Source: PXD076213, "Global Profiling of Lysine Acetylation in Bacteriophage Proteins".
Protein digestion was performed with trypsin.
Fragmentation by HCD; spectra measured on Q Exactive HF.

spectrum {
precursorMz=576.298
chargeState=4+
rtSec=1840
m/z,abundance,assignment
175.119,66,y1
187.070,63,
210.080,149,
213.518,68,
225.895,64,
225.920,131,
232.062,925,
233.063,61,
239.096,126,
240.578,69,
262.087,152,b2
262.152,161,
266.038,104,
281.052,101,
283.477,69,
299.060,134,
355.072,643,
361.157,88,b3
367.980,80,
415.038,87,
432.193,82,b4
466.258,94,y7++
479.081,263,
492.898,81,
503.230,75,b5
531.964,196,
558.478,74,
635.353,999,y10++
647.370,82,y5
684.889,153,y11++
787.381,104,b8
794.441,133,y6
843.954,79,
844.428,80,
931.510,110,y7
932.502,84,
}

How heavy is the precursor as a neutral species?
Take the m/z, subtract 1.00728, multiply what remains by 4, and you get 2301.163 Da.

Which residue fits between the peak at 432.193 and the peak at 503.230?
A difference of 71.037 is observed; it matches alanine (A), residue mass 71.037.

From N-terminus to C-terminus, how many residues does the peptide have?
The peptide is 20 residues long.

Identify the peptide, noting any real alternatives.
1. M[+15.9949]NVAALGNM[+15.9949]VPQLHFHHVVR (confidence 99%)